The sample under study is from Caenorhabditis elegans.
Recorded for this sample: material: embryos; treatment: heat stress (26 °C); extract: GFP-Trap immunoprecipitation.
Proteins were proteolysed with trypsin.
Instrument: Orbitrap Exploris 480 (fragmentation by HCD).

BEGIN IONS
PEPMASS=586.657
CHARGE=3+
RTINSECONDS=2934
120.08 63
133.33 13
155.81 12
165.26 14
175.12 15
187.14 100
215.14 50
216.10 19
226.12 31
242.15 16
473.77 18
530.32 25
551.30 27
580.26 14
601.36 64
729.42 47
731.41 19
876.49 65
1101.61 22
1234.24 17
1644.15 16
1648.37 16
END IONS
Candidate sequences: {"TIIQSNPQFQALIER": "very strong"}
Modified residues: none
Chemical formula: C78H128N22O24
Monoisotopic mass: 1756.9472 Da
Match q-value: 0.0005
Observed mass: 1756.949 Da
Residues the ladder does not order: T1-I2, I3-N6, P7-Q8, L12-E14
Assigned peaks: 120.08 (imm. F), 175.12 (y1), 187.14 (a2), 215.14 (b2), 216.10 (int QS), 226.12 (int PQ), 242.15 (int IQ), 530.32 (y4), 551.30 (y9^2+), 601.36 (y5), 729.42 (y6), 876.49 (y7), 1101.61 (y9)